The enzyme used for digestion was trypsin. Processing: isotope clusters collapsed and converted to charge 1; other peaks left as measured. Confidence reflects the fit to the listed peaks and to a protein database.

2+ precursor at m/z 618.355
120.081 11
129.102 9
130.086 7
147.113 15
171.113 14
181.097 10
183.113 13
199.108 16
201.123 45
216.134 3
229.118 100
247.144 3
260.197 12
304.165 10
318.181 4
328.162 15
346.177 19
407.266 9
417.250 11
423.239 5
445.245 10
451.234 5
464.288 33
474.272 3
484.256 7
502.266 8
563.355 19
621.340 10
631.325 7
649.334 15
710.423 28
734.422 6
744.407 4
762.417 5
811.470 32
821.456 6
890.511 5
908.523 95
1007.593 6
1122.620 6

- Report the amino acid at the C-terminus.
  Lysine, i.e. K.

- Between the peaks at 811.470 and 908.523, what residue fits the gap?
  With a residue mass of 97.053, proline (P) matches the gap of 97.053.

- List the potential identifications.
  IDVPTFVGFLK
Match confidence: almost certain

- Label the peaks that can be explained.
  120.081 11 F immonium
129.102 9 y1-H2O
130.086 7 y1-NH3
147.113 15 y1
171.113 14 internal-PT-CO
181.097 10 internal-PT-H2O
183.113 13 ?
199.108 16 internal-PT
201.123 45 a2
216.134 3 ?
229.118 100 b2
247.144 3 internal-FV
260.197 12 y2
304.165 10 internal-FVG
318.181 4 internal-GFL
328.162 15 ?
346.177 19 internal-PTF
407.266 9 y3
417.250 11 internal-VGFL
423.239 5 ?
445.245 10 internal-VPTF
451.234 5 internal-FVGF
464.288 33 y4
474.272 3 ?
484.256 7 ?
502.266 8 internal-PTFVG
563.355 19 y5
621.340 10 ?
631.325 7 ?
649.334 15 internal-PTFVGF
710.423 28 y6
734.422 6 ?
744.407 4 ?
762.417 5 ?
811.470 32 y7
821.456 6 ?
890.511 5 y8-H2O
908.523 95 y8
1007.593 6 y9
1122.620 6 y10

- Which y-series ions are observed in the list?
  y1, y2, y3, y4, y5, y6, y7, y8, y9 and y10.

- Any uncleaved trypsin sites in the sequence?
  It has none.

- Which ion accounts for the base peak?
  Ion: b2. m/z: 229.118. Corresponds to the first 2 residues (ID), charge 1+.